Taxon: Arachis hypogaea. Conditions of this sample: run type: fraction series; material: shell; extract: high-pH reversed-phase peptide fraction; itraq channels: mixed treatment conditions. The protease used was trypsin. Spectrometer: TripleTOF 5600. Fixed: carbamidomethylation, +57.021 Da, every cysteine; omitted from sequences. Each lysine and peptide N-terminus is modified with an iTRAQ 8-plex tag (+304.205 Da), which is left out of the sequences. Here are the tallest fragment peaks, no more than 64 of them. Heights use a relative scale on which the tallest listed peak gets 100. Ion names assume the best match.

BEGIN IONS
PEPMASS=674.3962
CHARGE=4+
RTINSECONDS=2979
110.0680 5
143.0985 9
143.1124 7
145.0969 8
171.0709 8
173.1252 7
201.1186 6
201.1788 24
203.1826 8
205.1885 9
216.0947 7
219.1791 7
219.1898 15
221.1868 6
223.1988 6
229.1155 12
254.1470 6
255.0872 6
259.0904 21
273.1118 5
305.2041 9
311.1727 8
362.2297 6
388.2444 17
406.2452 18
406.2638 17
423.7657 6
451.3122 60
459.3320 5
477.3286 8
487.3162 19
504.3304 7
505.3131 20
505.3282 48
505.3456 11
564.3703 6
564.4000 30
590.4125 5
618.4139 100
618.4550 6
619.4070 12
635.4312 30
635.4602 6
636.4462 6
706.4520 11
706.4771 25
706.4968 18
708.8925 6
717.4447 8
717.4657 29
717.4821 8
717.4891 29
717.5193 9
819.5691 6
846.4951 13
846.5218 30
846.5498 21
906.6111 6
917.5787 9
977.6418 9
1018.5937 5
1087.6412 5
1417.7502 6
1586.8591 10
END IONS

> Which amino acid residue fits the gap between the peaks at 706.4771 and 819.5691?
Taking the difference yields 113.0920, in agreement with leucine or isoleucine (L/I), residue mass 113.0841.

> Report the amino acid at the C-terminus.
It is lysine (K).

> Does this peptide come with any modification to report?
None.

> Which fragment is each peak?
b3 = 618.4139; y1 = 451.3122; b2 = 505.3282; b5 = 846.5218; y2 = 564.4000; y3 = 635.4312; y4 = 706.4771; b2-H2O = 487.3162; b1 = 406.2638; b14-H2O = 1586.8591; b6 = 917.5787; y7 = 977.6418; a2 = 477.3286; b4 = 717.4821; b12-NH3 = 1417.7502; y5 = 819.5691; a3 = 590.4125; b7 = 1018.5937; b8-H2O = 1087.6412

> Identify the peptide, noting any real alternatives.
TVLVEATSGNTGIGLASIAALK
Confidence: 99%
Alternatives: -

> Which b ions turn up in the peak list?
b1, b2, b3, b4, b5, b6 and b7.

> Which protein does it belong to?
Tryptophan synthase beta chain-like PALP domain-containing protein (Ahy_A09g044331, A0A445BJV5), residues 83 to 104 (shared; other genes: 2).